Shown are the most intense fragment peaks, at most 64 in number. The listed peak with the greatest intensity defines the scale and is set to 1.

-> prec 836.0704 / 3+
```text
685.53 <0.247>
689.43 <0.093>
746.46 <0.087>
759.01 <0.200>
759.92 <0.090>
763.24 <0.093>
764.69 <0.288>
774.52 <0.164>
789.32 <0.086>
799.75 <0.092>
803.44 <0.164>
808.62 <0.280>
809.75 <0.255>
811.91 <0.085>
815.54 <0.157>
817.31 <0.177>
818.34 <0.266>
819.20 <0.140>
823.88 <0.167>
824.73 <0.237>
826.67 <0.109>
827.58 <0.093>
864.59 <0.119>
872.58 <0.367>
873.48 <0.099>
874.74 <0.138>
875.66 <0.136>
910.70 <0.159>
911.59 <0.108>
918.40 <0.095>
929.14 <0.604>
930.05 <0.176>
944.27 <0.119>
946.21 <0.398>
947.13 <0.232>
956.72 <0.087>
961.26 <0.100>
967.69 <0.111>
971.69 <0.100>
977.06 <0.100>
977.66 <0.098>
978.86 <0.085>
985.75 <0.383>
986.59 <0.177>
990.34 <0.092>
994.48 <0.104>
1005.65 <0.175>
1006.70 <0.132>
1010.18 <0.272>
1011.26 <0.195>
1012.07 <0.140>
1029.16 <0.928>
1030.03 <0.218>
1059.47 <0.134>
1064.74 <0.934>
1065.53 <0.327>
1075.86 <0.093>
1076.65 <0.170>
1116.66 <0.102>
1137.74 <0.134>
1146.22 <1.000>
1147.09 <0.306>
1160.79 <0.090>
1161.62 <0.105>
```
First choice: TNYASLLQVFWENHNPTQGMR - 99%
Formula: C111H164N32O33S
Calculated mass: 2505.1859 Da
Intensity explained: 39%
Bonds covered: 11 of 20
Measured neutral mass: 2505.189 Da
Identified fragments: 685.53 = y11^2, 689.43 = y6, 759.01 = y12^2, 803.44 = y7, 808.62 = y13^2, 872.58 = y14^2, 929.14 = y15^2, 985.75 = y16^2, 1029.16 = y17^2, 1064.74 = y18^2, 1146.22 = y19^2

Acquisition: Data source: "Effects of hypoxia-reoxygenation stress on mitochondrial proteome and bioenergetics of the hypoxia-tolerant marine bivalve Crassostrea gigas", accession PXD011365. Sampled organism(s): Magallana gigas. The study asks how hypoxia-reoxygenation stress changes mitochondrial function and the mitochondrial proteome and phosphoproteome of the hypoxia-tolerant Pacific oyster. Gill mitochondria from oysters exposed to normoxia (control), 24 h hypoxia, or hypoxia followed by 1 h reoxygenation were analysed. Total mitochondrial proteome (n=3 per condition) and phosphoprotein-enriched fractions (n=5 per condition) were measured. Recorded for this sample: material: gill mitochondria; extract: phosphoprotein-enriched mitochondrial proteins. Enzyme: trypsin. The fragment scans are low resolution (about ±0.5 m/z).